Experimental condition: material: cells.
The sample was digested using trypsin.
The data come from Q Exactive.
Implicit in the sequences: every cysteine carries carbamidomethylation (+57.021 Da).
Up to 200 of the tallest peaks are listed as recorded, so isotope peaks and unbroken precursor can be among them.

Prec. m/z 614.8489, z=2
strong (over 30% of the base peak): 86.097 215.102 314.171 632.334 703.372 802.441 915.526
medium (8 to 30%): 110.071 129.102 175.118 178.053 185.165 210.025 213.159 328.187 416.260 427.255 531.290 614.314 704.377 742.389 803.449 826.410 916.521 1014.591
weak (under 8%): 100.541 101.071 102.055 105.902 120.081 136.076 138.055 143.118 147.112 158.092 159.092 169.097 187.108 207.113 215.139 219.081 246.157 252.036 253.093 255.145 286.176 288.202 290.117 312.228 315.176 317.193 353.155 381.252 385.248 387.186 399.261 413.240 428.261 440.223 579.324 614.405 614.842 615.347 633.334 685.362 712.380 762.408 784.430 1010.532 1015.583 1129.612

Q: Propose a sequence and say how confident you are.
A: VDVLVATDVAAR [0.99]

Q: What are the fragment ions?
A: 86.097 (immonium L/I), 158.092 (y(1)-NH3), 175.118 (y(1)), 185.165 (int. VL-CO), 187.108 (a(2)), 213.159 (int. VL), 215.102 (b(2)), 246.157 (y(2)), 286.176 (a(3)), 312.228 (int. VLV), 314.171 (b(3)), 315.176 (b(3) 13C), 317.193 (y(3)), 328.187 (int. DVL), 387.186 (int. VATD), 399.261 (a(4)), 416.260 (y(4)), 427.255 (b(4)), 428.261 (b(4) 13C), 531.290 (y(5)), 632.334 (y(6)), 633.334 (y(6) 13C), 685.362 (y(7)-H2O), 703.372 (y(7)), 704.377 (y(7) 13C), 784.430 (y(8)-H2O), 802.441 (y(8)), 803.449 (y(8) 13C), 915.526 (y(9)), 916.521 (y(9) 13C), 1014.591 (y(10)), 1129.612 (y(11))